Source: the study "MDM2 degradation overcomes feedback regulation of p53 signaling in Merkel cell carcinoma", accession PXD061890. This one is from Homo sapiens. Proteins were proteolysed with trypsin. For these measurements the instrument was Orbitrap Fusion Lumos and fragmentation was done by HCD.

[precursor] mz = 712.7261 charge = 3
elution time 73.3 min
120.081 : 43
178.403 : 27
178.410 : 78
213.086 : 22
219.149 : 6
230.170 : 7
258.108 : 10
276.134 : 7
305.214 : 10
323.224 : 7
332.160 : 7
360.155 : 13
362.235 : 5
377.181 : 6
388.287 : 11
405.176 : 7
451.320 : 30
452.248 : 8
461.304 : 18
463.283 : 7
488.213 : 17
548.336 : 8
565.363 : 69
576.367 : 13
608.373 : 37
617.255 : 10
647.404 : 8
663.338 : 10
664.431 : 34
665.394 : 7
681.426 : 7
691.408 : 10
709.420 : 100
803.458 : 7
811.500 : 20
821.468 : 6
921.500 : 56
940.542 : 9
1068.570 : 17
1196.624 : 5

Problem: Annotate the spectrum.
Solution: {"451.320": "y1+ +K(+304.21)", "565.363": "y2+ +N", "664.431": "y3+ +V", "811.500": "y4+ +F", "940.542": "y5+ +E", "362.235": "b1+ +(+304.21)-G", "461.304": "b2+ +V", "608.373": "b3+ +F", "709.420": "b4+ +T", "921.500": "b6+ +PD", "1068.570": "b7+ +F", "1196.624": "b8+ +Q", "548.336": "y2-NH3+", "647.404": "y3-NH3+", "691.408": "b4-H2O+", "681.426": "a4+", "213.086": "internal-PD", "258.108": "internal-QE", "276.134": "internal-FQ", "360.155": "internal-PDF", "405.176": "internal-FQE", "488.213": "internal-PDFQ", "617.255": "internal-PDFQE", "120.081": "immonium F", "305.214": "tag ion"}

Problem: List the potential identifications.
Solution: (+304.21)-GVFTPDFQEFVNK(+304.21) (99%)

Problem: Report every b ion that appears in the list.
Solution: b1, b2, b3, b4, b6, b7 and b8.

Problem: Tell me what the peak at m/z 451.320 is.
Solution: m/z 451.320 is due to y1+, that is, the last residue (K), charge 1+.